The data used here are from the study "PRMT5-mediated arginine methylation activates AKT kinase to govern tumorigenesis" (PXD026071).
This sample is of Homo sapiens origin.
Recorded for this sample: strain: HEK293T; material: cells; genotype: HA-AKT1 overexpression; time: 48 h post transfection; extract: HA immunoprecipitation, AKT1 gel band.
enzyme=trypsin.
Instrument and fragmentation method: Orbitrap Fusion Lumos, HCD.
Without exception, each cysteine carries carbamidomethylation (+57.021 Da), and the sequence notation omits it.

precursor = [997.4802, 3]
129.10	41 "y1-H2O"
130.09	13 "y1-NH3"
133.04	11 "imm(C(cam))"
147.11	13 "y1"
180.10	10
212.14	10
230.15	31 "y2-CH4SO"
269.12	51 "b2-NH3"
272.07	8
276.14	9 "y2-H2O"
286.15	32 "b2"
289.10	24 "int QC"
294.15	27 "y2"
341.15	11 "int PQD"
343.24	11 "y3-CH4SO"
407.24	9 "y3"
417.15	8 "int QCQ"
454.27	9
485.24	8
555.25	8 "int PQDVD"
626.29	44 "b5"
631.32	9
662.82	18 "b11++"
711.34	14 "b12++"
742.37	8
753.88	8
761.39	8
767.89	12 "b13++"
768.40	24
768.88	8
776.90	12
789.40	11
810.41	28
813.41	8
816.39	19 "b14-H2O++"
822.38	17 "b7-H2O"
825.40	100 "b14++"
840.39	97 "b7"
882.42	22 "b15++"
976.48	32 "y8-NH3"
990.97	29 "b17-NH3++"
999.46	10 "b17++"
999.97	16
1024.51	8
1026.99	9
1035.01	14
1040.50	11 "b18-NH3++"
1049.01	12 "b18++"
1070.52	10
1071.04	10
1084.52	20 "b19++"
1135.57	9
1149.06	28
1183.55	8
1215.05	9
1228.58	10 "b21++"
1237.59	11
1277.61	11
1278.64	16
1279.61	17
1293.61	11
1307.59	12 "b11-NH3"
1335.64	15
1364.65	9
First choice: ERPQDVDQREAPLN[+0.9840]NFSVAQCQLM[+15.9949]K (95%)
PTMs: deamidation on N14 and oxidation on M24
Molecular formula: C124H200N38O44S2
Calculated monoisotopic mass: 2989.4022 Da
Precursor error: +5.5 ppm
Explained intensity: 67%
Bonds covered: 15 of 24
Protein: RAC-alpha serine/threonine-protein kinase (AKT1, P31749)
Location: 40-64
Organism: Homo sapiens
Measured neutral mass: 2989.419 Da
Order not fixed by the main ion series: E1-R2, P3-D5, V6-D7, Q8-A11, F16-S17, Q20-C21